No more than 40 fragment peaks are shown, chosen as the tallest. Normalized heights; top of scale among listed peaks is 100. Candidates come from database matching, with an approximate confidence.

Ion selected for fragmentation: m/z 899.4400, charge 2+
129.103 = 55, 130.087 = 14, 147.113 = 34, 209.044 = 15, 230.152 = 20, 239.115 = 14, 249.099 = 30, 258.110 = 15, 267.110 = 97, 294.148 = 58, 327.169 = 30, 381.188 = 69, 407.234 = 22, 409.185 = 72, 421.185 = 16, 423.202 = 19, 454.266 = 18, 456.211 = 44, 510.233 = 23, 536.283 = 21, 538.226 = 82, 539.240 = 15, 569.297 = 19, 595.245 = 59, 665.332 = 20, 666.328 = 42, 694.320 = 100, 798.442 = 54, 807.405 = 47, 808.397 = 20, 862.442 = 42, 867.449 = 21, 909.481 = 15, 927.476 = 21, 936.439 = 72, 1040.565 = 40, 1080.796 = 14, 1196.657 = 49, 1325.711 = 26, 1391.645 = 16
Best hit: AAEHEGVIEPTQELM(ox)K
ID confidence: 99%
PTMs: oxidation on M15 | Molecular formula: C76H124N20O28S | Calculated mass: 1796.8615 Da | Error: +2.2 ppm | Intensity explained: 85% | Bonds covered: 10 of 15 | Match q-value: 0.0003 | Precursor neutral mass: 1796.865 Da
Fragment ions: 129.103: y1-H2O; 130.087: y1-NH3; 147.113: y1; 230.152: y2-CH4SO; 239.115: internal EH-CO; 249.099: internal EH-H2O; 258.110: internal QE; 267.110: internal EH; 294.148: y2; 327.169: internal PTQ; 381.188: a4; 407.234: y3; 409.185: b4; 423.202: internal HEGV; 456.211: internal EPTQ; 510.233: a5; 536.283: y4; 538.226: b5; 569.297: internal PTQEL; 595.245: b6; 694.320: b7; 798.442: y7-CH4SO; 807.405: b8; 862.442: y7; 927.476: y8-CH4SO; 936.439: b9; 1040.565: y9-CH4SO; 1196.657: y11-CH4SO; 1391.645: b13

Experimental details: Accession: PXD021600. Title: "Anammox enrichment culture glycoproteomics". The study covers Candidatus Kuenenia stuttgartensis and Candidatus Brocadia sapporoensis. Protease used: trypsin. MS2 spectra: HCD, acquired on Q Exactive.